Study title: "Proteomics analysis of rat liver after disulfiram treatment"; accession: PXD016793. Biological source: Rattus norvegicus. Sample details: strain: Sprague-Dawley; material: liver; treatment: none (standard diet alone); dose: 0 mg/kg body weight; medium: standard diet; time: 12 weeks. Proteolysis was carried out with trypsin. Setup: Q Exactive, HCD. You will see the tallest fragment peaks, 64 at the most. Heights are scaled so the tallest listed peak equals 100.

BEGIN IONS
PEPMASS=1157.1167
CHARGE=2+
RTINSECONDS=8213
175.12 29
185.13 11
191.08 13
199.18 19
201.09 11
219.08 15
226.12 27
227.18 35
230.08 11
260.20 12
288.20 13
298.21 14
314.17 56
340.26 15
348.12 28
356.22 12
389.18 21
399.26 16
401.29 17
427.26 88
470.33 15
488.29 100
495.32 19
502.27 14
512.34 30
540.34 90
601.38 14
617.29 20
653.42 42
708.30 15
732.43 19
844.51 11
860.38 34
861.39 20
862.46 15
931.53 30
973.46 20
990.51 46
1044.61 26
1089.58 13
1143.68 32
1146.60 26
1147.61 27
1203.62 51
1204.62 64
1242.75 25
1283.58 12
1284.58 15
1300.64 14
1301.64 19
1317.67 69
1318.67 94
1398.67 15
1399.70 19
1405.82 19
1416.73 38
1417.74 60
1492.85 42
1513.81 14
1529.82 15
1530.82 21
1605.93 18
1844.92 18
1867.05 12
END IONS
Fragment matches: 191.08 a2+, 219.08 b2+, 260.20 y2+, 348.12 b3+, 399.26 internal VVLS, 488.29 y4+, 601.38 y5+, 708.30 b6+, 931.53 y9+, 1044.61 y10+, 1143.68 y11+, 1242.75 y12+, 1405.82 y13+, 1492.85 y14+, 1605.93 y15+, 1867.05 y17+
Candidate: SMEVNFLSYVVLSTAALPMLK - 0.99
Calculated monoisotopic mass: 2312.2160 Da
Error: +1.2 ppm
Order not shown by the fragments: S1-M2, N5-F6, S13-A16, P18-M19, L20-K21
Likely also present: ILAELLPQYLDQDLYM(+15.99)IVNGGVEETTELLR, charge 3, m/z 1155.60; its peaks: 175.12 y1+, 227.18 b2+, 288.20 y2+, 298.21 b3+, 401.29 y3+, 427.26 b4+, 540.34 b5+, 653.42 b6+, 732.43 y6+, 990.51 y8+, 1089.58 y9+, 1146.60 y10+, 1203.62 y11+, 1317.67 y12+, 1416.73 y13+, 1529.82 y14+